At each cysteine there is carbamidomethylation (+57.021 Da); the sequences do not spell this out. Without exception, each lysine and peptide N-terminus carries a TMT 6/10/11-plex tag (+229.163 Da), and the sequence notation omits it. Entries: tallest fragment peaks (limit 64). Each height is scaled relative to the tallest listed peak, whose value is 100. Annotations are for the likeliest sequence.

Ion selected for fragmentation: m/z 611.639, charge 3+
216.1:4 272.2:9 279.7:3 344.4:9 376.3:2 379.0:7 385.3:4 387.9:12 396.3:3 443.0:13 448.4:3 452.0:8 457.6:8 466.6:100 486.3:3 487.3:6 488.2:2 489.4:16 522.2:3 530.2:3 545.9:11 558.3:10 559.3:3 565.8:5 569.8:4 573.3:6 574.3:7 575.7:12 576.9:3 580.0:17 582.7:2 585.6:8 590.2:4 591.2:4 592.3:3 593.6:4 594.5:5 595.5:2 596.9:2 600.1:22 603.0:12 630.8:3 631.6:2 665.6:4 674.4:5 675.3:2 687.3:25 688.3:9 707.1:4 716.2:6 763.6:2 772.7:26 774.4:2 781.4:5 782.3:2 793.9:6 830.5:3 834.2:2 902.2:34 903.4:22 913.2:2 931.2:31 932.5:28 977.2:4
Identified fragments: 272.2 y2 +PR; 385.3 y3 +L; 486.3 y4 +T; 573.3 y5 +S; 466.6 y8^2+ +PCT; 487.3 b2 +QE; 558.3 b3 +A; 687.3 b4 +E; 774.4 b5 +S; 387.9 b5^2+; 902.2 b6 +Q; 630.8 b9^2+ +PCT; 781.4 b12^2+ +STL; 488.2 b2 iso1; 559.3 b3 iso1; 688.3 b4 iso1; 903.4 b6 iso1
Candidates, best first:
1) QEAESQPCTSTLPR: 0.99
Chemical formula: C72[13C]4H126N21[15N]O28S; Share of listed intensity explained: 43%; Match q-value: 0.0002; Taxon: Homo sapiens; Observed mass: 1831.895 Da

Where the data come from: The sample comes from Homo sapiens. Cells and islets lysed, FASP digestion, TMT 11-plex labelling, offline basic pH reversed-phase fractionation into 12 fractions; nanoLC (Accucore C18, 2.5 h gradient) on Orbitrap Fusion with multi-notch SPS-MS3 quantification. Digestion enzyme: trypsin. MS instrument: Orbitrap Fusion | fragmentation: CID. The fragment scans are low resolution (about ±0.5 m/z).